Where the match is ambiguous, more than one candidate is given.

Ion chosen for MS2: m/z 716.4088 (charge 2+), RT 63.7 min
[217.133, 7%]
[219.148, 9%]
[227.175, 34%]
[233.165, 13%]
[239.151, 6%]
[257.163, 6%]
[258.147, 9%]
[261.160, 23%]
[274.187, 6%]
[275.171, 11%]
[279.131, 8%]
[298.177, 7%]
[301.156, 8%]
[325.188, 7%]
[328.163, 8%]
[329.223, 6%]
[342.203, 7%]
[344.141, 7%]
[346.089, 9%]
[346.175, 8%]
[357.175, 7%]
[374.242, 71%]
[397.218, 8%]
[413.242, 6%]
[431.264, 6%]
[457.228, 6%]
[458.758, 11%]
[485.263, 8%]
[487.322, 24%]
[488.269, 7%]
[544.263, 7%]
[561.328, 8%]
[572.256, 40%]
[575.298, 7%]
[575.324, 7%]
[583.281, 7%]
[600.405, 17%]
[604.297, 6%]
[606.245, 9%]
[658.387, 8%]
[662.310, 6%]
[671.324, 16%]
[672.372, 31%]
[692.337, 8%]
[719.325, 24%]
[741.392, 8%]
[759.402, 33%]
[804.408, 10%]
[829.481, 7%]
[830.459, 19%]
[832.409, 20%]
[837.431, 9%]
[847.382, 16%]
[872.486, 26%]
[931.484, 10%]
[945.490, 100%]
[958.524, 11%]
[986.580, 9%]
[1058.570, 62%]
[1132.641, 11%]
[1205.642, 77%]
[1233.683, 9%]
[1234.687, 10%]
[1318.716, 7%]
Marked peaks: 275.171 y2 +QK, 600.405 y5 +IIV, 830.459 y7 +DD, 1205.642 y10 +FLD, 1318.716 y11 +L, 227.175 b2 +IL, 374.242 b3 +F, 487.322 b4 +L, 832.409 b7 +DDD, 945.490 b8 +I, 1058.570 b9 +I, 258.147 y2-17, 804.408 a7, 233.165 internal LF-28, 261.160 internal LF, 342.203 internal DII, 344.141 internal LDD, 346.089 internal DDD, 457.228 internal DDII
Putative peptide: ILFLDDDIIVQK
Chance of being right: 99%
Other contenders: none
Modifications: none
Precursor mass error: +0.7 ppm
Share of listed intensity explained: 52%
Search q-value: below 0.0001
Residues whose order the peaks leave open: Q11-K12

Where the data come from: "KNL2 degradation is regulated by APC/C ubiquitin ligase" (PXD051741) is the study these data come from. Sample: Arabidopsis thaliana. The sample: extract: IgG bead affinity purification, in-gel tryptic digest. The sample was digested using trypsin. These spectra were measured on maXis.